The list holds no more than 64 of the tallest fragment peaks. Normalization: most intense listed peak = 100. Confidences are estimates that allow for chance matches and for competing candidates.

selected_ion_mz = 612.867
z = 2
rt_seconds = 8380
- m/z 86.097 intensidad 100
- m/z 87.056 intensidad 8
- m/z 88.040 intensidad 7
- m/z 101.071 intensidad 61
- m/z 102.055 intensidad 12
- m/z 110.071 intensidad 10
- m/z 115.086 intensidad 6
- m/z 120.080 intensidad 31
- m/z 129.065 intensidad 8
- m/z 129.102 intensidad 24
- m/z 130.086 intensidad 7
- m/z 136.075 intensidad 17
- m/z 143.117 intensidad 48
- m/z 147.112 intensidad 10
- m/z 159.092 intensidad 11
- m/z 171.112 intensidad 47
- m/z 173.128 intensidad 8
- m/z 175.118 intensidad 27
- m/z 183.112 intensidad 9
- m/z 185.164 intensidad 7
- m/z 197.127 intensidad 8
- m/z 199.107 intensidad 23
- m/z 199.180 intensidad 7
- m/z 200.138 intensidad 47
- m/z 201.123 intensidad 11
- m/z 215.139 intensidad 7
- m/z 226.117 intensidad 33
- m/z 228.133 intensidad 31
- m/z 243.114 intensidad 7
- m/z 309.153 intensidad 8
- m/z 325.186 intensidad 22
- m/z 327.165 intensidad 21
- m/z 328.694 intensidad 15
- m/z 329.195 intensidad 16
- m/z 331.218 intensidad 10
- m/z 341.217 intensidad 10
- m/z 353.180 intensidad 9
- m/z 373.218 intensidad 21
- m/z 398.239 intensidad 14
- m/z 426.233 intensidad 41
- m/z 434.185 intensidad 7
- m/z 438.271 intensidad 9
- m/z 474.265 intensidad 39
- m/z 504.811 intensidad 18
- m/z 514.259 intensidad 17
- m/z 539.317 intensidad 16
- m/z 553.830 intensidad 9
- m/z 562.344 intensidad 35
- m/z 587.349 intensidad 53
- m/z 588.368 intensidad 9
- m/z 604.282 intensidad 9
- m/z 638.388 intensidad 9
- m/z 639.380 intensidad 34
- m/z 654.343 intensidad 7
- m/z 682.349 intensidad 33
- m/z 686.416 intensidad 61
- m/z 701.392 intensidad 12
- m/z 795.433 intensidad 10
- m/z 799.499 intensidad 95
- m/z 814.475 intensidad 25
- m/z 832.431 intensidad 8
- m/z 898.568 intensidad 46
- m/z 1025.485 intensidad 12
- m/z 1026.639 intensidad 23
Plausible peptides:
  TPQVLVLTPTR, probability 99%
Cleavages seen: 9 of 10; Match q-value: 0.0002; Measured neutral mass: 1223.719 Da; Order not shown by the fragments: P9-T10
Fragment matches: y1+ 175.12, y3+ 373.22, y4+ 474.27, y5+ 587.35, y6+ 686.42, y7+ 799.50, y8+ 898.57, y10++ 562.34, b2+ 199.11, b3+ 327.17, b4+ 426.23, b5+ 539.32, b6+ 638.39, y9-H2O++ 504.81, y10-NH3++ 553.83, b3-H2O+ 309.15, a2+ 171.11, a4+ 398.24, int. LT-H2O 197.13, int. QV-CO 200.14, int. LT 215.14, int. PQ 226.12, int. QV 228.13, int. PQV 325.19, int. QVL 341.22, int. PQVL 438.27, imm. L/I 86.10, imm. Q 101.07

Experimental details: Digested with trypsin. Instrument: Q Exactive; fragmentation: HCD.